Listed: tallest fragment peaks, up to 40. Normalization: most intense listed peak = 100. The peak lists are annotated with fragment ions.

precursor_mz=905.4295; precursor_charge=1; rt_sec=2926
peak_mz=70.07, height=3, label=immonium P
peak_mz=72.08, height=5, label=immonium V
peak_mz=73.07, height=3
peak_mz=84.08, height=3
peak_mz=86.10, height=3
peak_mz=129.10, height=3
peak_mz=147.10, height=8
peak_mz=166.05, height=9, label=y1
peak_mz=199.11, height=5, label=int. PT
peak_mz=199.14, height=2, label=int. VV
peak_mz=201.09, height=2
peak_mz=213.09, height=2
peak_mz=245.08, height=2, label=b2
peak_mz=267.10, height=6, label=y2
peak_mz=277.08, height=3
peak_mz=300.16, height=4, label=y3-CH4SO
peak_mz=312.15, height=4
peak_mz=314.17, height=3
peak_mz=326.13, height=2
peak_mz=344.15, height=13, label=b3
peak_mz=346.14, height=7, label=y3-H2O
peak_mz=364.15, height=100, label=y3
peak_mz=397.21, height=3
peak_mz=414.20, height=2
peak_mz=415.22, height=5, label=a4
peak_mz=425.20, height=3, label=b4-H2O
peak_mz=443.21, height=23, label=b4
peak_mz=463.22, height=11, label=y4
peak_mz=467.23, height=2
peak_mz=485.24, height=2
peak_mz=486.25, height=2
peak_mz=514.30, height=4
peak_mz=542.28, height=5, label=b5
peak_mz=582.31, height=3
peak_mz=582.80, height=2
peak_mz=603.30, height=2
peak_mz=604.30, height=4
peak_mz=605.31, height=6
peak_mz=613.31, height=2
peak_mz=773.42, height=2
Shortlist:
- EDVVVPTM(ox) | 0.99
Mods: oxidation on M8; Elemental formula: C38H64N8O15S; Monoisotopic mass: 904.4212 Da; Precursor error: +1.1 ppm; Matched intensity: 75%; Bond coverage: 6 of 7; From protein: Serine-protein kinase ATM (ATM, Q13315); Species: Homo sapiens; Residues the ladder does not order: E1-D2

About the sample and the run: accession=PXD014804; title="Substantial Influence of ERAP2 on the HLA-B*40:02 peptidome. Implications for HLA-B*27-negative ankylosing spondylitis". The origin of the sample is Homo sapiens. Experimental condition: strain: HMy2.C1R transfected with HLA-B*40:02; material: B lymphoblastoid cells; extract: HLA class I-bound peptides (W6/32 immunoaffinity, acid elution). The spectra come from peptides that were not subjected to protease digestion. Instrument = Q Exactive; fragmentation = HCD.